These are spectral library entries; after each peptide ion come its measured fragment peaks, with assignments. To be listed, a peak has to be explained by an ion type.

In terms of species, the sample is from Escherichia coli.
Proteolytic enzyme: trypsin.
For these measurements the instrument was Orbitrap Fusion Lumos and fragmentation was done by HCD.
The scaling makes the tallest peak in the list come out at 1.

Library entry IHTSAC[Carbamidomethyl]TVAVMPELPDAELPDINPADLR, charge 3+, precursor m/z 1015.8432
175.120   0.02 y1;
199.108   0.01 internal-PE-CO;
213.088   0.04 internal-PD;
227.103   0.08 internal-PE;
284.125   0.04 internal-PDA;
288.204   0.10 y2;
326.172   0.01 internal-LPD;
340.188   0.09 internal-PEL;
358.145   0.03 internal-MPE;
413.168   0.10 internal-PDAE;
435.712   0.01 b8²⁺;
440.216   0.01 internal-PDIN;
471.231   0.05 b9²⁺;
505.769   0.10 y9²⁺;
510.269   0.01 b5;
520.766   0.04 b10²⁺;
526.253   0.09 internal-PDAEL;
552.269   0.02 internal-PELPD;
562.311   0.04 y10²⁺;
571.322   0.09 y5;
586.286   0.03 b11²⁺;
623.306   0.02 internal-PELPDA;
670.300   0.01 b6;
685.365   0.11 y6;
699.334   0.04 b13²⁺;
746.871   0.01 b14-H2O²⁺;
755.877   0.06 b14²⁺;
768.392   0.18 y14²⁺;
771.349   0.02 b7;
798.450   0.06 y7;
824.934   0.05 y15²⁺;
852.407   0.03 b8-H2O;
861.917   0.01 b16²⁺;
870.417   0.10 b8;
897.435   0.04 b17²⁺;
913.476   0.03 y8;
923.444   0.01 b9-H2O;
937.982   0.23 y17²⁺;
941.454   0.14 b9;
961.956   0.13 b18²⁺;
1003.503   0.12 y18²⁺;
1009.495   0.02 b19-H2O²⁺;
1010.530   1.00 y9;
1018.499   0.24 b19²⁺;
1022.513   0.01 b10-H2O;
1023.512   0.01 b10-H2O isotope;
1040.523   0.40 b10;
1123.614   0.14 y10;
1143.570   0.02 a11;
1153.553   0.02 b11-H2O;
1171.564   0.48 b11;
1181.081   0.02 b22²⁺;
1238.103   0.02 b23²⁺;
1252.657   0.09 y11;
1323.695   0.04 y12;
1397.660   0.06 b13;
1438.721   0.03 y13;
1510.744   0.20 b14;
1535.775   0.38 y14;
1648.856   0.01 y15;
1874.953   0.06 y17;
1922.903   0.02 b18
Certainty: 0.99

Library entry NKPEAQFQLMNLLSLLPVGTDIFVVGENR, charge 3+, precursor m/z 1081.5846
175.119   0.02 y1;
226.119   0.03 b2-NH3;
228.135   0.01 internal-NL;
243.146   0.03 b2;
246.091   0.02 internal-MN;
276.135   0.01 internal-QF;
289.162   0.02 y2;
298.141   0.02 internal-PEA;
359.176   0.01 internal-LMN;
400.184   0.03 internal-VGEN;
426.200   0.02 internal-PEAQ;
470.227   0.02 internal-PVGTD;
475.227   0.06 y4;
574.297   0.03 y5;
583.312   0.01 internal-PVGTDI;
651.322   0.03 b11²⁺;
673.365   0.01 y6;
692.868   0.01 y13-H2O²⁺;
701.872   0.17 y13²⁺;
707.864   0.09 b12²⁺;
758.416   0.04 y14²⁺;
764.406   0.04 b13²⁺;
798.916   0.10 b14-H2O²⁺;
807.921   0.04 b14²⁺;
815.410   0.02 b7;
820.433   0.05 y7;
855.458   0.06 b15-H2O²⁺;
864.464   0.07 b15²⁺;
912.000   0.02 b16-H2O²⁺;
912.494   0.03 b16-NH3²⁺;
921.006   0.14 b16²⁺;
921.508   0.17 b16²⁺ isotope;
933.518   0.06 y8;
943.468   0.02 b8;
1019.571   0.02 y19-H2O²⁺;
1048.545   0.01 y9;
1056.551   0.02 b9;
1075.581   0.02 p-H2O³⁺;
1149.591   0.03 y10;
1187.591   0.02 b10;
1206.615   0.09 y11;
1301.635   0.02 b11;
1305.682   0.03 y12;
1402.737   1.00 y13;
1414.724   0.02 b12;
1515.822   0.10 y14;
1527.804   0.01 b13;
1715.939   0.04 y16;
1727.917   0.02 b15;
1841.003   0.06 b16
Certainty: 0.99